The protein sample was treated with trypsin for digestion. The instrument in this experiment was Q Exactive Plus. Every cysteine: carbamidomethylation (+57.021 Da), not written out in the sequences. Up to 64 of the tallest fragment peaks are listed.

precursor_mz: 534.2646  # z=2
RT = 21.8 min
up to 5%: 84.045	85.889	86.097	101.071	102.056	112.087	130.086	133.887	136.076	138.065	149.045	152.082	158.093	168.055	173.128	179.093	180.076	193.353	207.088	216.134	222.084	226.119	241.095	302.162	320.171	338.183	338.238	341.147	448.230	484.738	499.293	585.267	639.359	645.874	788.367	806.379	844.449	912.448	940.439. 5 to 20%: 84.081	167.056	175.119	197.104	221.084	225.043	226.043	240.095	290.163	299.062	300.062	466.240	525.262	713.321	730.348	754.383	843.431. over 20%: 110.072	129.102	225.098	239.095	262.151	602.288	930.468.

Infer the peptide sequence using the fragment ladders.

At charge 2+, a precursor m/z of 534.2646 gives a neutral mass of 1066.515 Da.

The y ladder begins at 19.018 (water plus a proton) and is read from the C-terminus:
y1 175.119: +156.101 = R
y2 262.151: +87.032 = S
y 602.288: +340.137 = a gap, not read here
y 730.348: +128.060 = Q
y 843.431: +113.083 = L/I
y 930.468: +87.037 = S
From the final y ion to the whole peptide (MH+): 137.05 = H

b ladder as read from the N-terminus, with a proton (1.007) as the base:
b2 225.098: +224.091 = a gap that could be H + S
b3 338.183: +113.085 = L/I
b4 466.240: +128.057 = Q
b 806.379: +340.139 = a gap, not read here
Beyond the last b ion, up to the whole peptide (MH+, less water): 243.13 = a gap that could be D + K, or R + S

Putting the steps together: HSLQ<gap 340.139>SR. This is not a full sequence. Any L could be I.

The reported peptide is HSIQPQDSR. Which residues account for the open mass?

PQD weighs 340.138, for the gap of 340.139.
Peptide mass: 1066.516 Da (calculated).

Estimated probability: 0.99
Ion assignments: imm Q-NH3 = 84.045, imm L/I = 86.097, imm Q = 101.071, imm H = 110.072, imm R-NH3 = 112.087, y1-NH3+ = 158.093, y1+ = 175.119, a2+ = 197.104, b2-H2O+ = 207.088, b2+ = 225.098, internal-QP = 226.119, y2+ = 262.151, b3-H2O+ = 320.171, b3+ = 338.183, internal-PQD = 341.147, b4-H2O+ = 448.230, b4+ = 466.240, precursor-H2O++ = 525.262, y5-NH3+ = 585.267, y5+ = 602.288, y6-NH3+ = 713.321, y6+ = 730.348, b7-H2O+ = 788.367, b7+ = 806.379, y7+ = 843.431, y8-H2O+ = 912.448, y8+ = 930.468